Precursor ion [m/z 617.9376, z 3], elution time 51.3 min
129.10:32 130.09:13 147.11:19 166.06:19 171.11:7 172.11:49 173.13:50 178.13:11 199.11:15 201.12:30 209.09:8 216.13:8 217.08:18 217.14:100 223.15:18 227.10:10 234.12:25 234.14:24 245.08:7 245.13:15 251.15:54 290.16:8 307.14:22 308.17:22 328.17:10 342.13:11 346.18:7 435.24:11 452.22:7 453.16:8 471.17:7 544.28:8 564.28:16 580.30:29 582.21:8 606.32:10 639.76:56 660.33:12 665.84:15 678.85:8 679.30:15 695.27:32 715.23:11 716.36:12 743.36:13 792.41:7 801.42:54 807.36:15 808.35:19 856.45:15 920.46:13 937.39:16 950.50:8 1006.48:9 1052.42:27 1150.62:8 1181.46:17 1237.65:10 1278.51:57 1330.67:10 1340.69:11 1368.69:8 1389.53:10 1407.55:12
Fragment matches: 129.10 [y1-H2O] | 130.09 [y1-NH3] | 147.11 [y1] | 217.14 [a2] | 245.13 [b2] | 307.14 [y2] | 328.17 [b3-H2O] | 342.13 [internal PED] | 346.18 [b3] | 435.24 [y3] | 471.17 [internal EPED] | 564.28 [y4] | 639.76 [y10²⁺] | 679.30 [y5] | 695.27 [y11-H2O²⁺] | 808.35 [y6] | 937.39 [y7] | 1052.42 [y8] | 1181.46 [y9] | 1278.51 [y10] | 1389.53 [y11-H2O] | 1407.55 [y11]
Ranking:
1. MITVEPEDEEDEKC[Carbamidomethyl]K	very high
Chemical formula: C75H122N18O32S2
Mass error: -0.2 ppm
Protein's organism: Mytilus edulis
Observed mass: 1850.791 Da

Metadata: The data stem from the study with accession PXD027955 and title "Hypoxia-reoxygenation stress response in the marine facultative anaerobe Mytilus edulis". The analysed material came from Mytilus edulis. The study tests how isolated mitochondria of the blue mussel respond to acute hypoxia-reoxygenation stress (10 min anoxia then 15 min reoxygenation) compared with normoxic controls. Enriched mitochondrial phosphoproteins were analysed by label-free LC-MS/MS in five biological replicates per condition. Conditions of this sample: material: digestive gland mitochondria; extract: phosphoprotein enrichment; treatment: hypoxia-reoxygenation (10 min anoxia, 15 min reoxygenation). The enzyme used for digestion was trypsin. Spectrometer: Q Exactive.